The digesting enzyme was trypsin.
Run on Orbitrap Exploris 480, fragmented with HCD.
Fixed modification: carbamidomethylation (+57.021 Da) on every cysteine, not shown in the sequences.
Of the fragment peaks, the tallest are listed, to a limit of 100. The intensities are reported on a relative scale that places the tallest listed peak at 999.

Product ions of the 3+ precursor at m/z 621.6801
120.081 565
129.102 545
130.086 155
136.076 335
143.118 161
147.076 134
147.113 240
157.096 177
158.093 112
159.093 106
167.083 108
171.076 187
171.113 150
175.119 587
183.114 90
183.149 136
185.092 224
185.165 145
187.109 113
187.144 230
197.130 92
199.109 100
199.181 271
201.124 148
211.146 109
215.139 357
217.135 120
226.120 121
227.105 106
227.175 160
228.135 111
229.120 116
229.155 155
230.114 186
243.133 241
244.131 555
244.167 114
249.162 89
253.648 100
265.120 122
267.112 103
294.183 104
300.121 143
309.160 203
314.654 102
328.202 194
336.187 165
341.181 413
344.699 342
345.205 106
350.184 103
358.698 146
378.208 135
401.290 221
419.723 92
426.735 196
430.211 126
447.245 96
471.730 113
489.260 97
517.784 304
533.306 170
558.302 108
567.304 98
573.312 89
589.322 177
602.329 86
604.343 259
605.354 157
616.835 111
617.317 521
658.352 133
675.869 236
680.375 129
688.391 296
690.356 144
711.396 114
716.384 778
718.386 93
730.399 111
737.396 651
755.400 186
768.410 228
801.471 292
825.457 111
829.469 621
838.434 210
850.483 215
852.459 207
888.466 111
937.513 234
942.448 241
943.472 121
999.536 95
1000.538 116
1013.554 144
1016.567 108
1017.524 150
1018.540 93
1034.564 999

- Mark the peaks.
  120.081 immonium F, 129.102 y1-18, 130.086 y1-17, 147.113 y1, 309.160 b5^2, 350.184 b6-17^2, 358.698 b6^2, 489.260 b4, 517.784 y10^2, 533.306 y5, 589.322 a5, 617.317 b5, 680.375 y6, 688.391 a6, 716.384 b6, 737.396 y7, 801.471 a7, 829.469 b7, 850.483 y8, 937.513 y9, 1013.554 b9, 1034.564 y10

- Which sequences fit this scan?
  FRGQQVLPSIGFGSNKK
Confidence: high

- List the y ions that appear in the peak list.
  y1, y5, y6, y7, y8, y9 and y10.

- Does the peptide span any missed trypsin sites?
  The peptide has 2, after R2 and K16.